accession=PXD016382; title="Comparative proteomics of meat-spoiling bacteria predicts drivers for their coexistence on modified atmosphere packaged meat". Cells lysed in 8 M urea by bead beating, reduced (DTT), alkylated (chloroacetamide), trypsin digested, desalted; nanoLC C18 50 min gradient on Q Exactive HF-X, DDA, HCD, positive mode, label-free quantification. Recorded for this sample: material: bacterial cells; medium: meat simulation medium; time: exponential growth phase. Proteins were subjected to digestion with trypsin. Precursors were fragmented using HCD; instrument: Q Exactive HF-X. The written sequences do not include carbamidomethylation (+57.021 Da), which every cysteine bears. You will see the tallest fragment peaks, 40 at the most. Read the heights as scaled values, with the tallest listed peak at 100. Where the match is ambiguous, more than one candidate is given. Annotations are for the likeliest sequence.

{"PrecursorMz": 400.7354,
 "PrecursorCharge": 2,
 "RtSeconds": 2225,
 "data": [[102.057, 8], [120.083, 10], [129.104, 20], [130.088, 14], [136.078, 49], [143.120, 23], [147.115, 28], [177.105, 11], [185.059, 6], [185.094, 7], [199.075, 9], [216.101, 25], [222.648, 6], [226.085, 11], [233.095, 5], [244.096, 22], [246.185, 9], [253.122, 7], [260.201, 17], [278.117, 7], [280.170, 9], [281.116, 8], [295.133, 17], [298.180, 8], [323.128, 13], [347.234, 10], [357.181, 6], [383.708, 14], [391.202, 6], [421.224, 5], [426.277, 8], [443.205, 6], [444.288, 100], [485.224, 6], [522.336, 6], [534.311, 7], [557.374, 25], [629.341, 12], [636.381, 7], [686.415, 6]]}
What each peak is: imm(E) at 102.06, y(1)-H2O at 129.10, y(1)-NH3 at 130.09, y(1) at 147.12, int PS at 185.09, a(2) at 216.10, y(4)++ at 222.65, b(2)-H2O at 226.09, b(2) at 244.10, y(2) at 260.20, int LPS-H2O at 280.17, int LPS at 298.18, y(3) at 347.23, b(3) at 357.18, y(4)-H2O at 426.28, y(4) at 444.29, y(5) at 557.37, y(6) at 686.42
Hits:
* NELPSIK (prob. 0.99)
Formula: C35H61N9O12
Bond coverage: 6 of 6
Neutral mass: 799.456 Da